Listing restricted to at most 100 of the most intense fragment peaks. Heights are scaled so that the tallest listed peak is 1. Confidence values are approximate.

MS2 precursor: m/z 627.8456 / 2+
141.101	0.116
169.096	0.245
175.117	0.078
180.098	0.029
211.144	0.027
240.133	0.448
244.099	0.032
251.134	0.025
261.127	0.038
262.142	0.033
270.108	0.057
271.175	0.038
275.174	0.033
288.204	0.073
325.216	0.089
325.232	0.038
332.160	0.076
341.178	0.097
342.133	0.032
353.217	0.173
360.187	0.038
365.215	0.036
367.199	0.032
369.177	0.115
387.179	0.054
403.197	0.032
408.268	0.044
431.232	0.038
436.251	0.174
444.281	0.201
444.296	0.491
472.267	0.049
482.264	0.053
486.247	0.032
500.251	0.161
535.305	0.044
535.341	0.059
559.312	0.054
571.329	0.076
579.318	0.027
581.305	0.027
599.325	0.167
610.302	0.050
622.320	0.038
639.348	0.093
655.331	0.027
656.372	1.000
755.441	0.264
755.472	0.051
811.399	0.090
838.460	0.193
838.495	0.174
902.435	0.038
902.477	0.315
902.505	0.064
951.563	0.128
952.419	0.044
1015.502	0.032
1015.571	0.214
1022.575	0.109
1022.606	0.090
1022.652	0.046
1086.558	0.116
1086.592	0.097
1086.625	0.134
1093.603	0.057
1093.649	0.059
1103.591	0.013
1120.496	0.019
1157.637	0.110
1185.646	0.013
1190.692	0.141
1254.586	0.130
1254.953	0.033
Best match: PAALM[Oxidation]VPDGVLR
Confidence: 99%
Chemical formula: C55H95N15O16S | Calculated mass: 1253.6802 Da | Share of listed intensity explained: 66% | Bonds covered: 10 of 11 | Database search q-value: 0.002 | Order taken from the database: G9-V10
Marked peaks: 656.372 [y(6)], 444.296 [y(4)], 240.133 [b(3)], 902.477 [y(8)], 755.441 [y(7)], 169.096 [b(2)], 1015.571 [y(9)], 436.251 [b(5)-CH4SO], 353.217 [b(4)], 599.325 [b(6)], 500.251 [b(5)], 951.563 [y(9)-CH4SO], 141.101 [a(2)], 369.177 [int(VPDG)], 1157.637 [y(11)], 1086.592 [y(10)], 639.348 [y(6)-NH3], 1022.606 [y(10)-CH4SO], 811.399 [b(8)], 175.117 [y(1)], 571.329 [a(6)], 332.160 [int(ALM[Oxidation])], 288.204 [y(2)], 270.108 [int(PDG)], 559.312 [y(5)], 482.264 [int(PDGVL)], 261.127 [int(LM[Oxidation])], 271.175 [y(2)-NH3], 431.232 [int(ALM[Oxidation]V)], 403.197 [int(AALM[Oxidation])], 579.318 [y(11) 2+], 581.305 [b(6)-H2O]

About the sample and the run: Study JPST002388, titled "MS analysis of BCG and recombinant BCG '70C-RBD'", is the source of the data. Sample conditions: organism: Mycobacterium bovis BCG; medium: Sauton medium; extract: SDS-PAGE gel band, in-gel trypsin digest. Enzymatic digestion was performed using trypsin. Tandem mass spectra were obtained on TripleTOF 5600.